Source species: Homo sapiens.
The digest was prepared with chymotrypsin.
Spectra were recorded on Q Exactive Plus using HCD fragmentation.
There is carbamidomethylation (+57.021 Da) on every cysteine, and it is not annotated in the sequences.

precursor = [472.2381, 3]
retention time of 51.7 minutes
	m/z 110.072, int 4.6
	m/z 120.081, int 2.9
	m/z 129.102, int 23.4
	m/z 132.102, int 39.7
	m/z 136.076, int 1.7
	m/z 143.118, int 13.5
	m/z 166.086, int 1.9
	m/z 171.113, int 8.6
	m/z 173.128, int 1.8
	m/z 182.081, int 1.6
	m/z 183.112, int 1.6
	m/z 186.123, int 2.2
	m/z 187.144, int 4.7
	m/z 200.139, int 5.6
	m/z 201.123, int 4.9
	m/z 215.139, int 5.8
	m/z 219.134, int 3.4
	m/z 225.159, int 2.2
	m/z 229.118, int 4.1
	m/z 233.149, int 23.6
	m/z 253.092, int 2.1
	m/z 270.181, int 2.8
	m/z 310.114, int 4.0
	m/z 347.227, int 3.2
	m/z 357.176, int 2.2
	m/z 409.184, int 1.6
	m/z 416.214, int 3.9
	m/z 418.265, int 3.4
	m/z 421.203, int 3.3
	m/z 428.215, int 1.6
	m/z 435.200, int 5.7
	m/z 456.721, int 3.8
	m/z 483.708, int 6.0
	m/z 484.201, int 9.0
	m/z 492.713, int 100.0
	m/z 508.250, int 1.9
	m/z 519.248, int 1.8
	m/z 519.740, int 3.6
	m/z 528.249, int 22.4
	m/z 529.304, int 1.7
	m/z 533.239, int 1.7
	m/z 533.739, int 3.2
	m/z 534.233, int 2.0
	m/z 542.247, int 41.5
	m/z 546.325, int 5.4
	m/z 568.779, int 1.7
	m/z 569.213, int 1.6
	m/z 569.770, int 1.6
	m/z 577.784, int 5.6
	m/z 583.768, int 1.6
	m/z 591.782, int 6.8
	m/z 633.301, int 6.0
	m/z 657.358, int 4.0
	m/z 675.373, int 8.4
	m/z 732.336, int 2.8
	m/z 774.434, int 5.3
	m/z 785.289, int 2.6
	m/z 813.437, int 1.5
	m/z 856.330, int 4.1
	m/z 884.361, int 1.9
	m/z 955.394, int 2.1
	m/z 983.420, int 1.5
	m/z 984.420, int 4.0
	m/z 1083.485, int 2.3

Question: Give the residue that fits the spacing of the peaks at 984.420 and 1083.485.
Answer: Measured gap 99.065 versus residue mass 99.068: a match to valine (V).

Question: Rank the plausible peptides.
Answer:
- KATDCVGHDVVTL, 0.99

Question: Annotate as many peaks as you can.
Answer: imm(H) 110.072; y1 132.102; internal VT-CO 173.128; b2-NH3 183.112; b2 200.139; internal VT 201.123; y2-H2O 215.139; y2 233.149; internal HD 253.092; internal GHD 310.114; internal VGHD 409.184; b4 416.214; b8²⁺ 435.200; b9-H2O²⁺ 483.708; b9-NH3²⁺ 484.201; b9²⁺ 492.713; b10-H2O²⁺ 533.239; b10-NH3²⁺ 533.739; b10²⁺ 542.247; b11²⁺ 591.782; b12-H2O²⁺ 633.301; b7 732.336; b9 984.420; b10 1083.485

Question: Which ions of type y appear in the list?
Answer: y1 and y2.

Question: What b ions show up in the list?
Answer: b2, b4, b7, b8, b9, b10 and b11.